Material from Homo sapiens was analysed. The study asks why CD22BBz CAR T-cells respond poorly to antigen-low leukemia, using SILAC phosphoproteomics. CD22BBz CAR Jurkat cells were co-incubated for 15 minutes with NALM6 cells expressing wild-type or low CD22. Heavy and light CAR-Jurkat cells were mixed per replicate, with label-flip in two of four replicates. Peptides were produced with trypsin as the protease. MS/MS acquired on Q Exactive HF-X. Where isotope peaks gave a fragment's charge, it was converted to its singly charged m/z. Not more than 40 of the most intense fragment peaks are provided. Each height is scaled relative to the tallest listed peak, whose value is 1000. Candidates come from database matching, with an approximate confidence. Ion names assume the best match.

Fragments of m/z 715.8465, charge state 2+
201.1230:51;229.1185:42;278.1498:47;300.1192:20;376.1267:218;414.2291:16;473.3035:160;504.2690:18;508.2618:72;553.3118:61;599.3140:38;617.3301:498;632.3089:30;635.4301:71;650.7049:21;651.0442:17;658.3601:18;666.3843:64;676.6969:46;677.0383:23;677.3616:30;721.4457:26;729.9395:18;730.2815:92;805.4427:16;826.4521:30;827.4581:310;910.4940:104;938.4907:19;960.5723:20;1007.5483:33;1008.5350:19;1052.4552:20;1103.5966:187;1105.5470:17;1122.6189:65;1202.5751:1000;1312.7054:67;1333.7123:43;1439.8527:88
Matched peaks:
201.1230	a2
229.1185	b2
376.1267	internal PPT[Phospho]
414.2291	y8++
473.3035	y5
617.3301	y12-H3PO4++
730.2815	internal PPT[Phospho]PQE
827.4581	y8
910.4940	y9-H3PO4
1007.5483	y10-H3PO4
1008.5350	y10-H3PO4 M+1
1202.5751	y11
Best match: VEPPT[Phospho]PQEPGPAK[Label:2H(4)]
Estimated confidence: 99%
Molecular formula: C60H92[2H]4N15O23P
Theoretical neutral mass: 1429.6792 Da
Matched intensity: 68%
Protein match: Myosin phosphatase Rho-interacting protein (MPRIP, Q6WCQ1)
Organism: Homo sapiens
Measured neutral mass: 1429.678 Da
Stretches of unproven order: V1-E2, P3-T5, P6-E8, P9-K13